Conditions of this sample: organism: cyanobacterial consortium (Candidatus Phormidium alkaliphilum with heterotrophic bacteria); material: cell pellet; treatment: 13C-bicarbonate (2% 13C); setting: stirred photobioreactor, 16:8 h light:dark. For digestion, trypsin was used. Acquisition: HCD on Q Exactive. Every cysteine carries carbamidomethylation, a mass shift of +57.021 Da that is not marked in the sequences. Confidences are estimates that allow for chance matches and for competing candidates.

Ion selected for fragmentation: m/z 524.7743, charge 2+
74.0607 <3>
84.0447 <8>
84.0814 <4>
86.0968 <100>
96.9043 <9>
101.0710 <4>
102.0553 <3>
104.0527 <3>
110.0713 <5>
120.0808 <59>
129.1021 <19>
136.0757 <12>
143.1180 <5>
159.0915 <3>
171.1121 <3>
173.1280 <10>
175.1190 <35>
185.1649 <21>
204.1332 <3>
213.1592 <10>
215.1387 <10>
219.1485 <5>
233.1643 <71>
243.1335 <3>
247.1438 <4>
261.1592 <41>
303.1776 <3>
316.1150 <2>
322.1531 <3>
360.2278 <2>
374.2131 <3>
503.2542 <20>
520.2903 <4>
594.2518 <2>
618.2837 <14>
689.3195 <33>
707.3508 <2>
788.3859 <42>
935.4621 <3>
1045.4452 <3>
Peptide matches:
* LFVADEAQR (prob. 0.99)
Formula: C46H73N13O15
Calculated monoisotopic mass: 1047.5349 Da
Matched intensity: 78%
Backbone bonds with an ion: 8 of 8
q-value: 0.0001
Residues the ladder does not order: none
Peak labels: 175.12 y1, 303.18 y2, 374.21 y3, 503.25 y4, 618.28 y5, 689.32 y6, 788.39 y7, 935.46 y8, 261.16 b2, 360.23 b3, 233.16 a2, 143.12 int VA-CO, 171.11 int VA, 219.15 int FV-CO, 247.14 int FV, 316.12 int ADE, 84.04 imm E-H2O, 86.10 imm L/I, 101.07 imm Q, 102.06 imm E, 120.08 imm F